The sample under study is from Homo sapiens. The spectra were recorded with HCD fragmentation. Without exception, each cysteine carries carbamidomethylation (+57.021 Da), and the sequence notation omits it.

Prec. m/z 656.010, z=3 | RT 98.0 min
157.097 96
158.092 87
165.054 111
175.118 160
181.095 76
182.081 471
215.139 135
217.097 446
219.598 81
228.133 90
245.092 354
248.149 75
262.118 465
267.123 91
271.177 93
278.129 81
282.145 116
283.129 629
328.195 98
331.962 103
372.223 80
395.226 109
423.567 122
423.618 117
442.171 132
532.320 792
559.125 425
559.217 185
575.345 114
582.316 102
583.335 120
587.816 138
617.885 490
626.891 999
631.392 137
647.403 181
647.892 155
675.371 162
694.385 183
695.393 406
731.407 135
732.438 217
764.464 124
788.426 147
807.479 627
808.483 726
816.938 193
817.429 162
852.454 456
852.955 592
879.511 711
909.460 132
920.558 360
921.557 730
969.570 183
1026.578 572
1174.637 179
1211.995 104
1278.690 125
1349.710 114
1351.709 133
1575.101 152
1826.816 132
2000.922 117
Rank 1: FNAGNIANHFFTVPFLR selected as M+1
Reliability: probable, 90%
Modified residues: none; Elemental formula: C94H133N25O22; Intensity explained: 33%; From protein: UDP-N-acetylhexosamine pyrophosphorylase (UAP1, Q16222); Protein's organism: Homo sapiens; Order not fixed by the main ion series: I6-N8, P14-L16
Peak identities:
  175.118 y1
  532.320 y4
  631.392 y5
  732.438 y6
  879.511 y7
  1026.578 y8
  582.316 y9 2+
  731.407 y12 2+
  788.426 y13 2+
  816.938 y14 2+
  852.454 y15 2+
  909.460 y16 2+
  262.118 b2
  158.092 y1-NH3
  271.177 y2-NH3
  245.092 b2-NH3
  852.955 y15 2+ isotope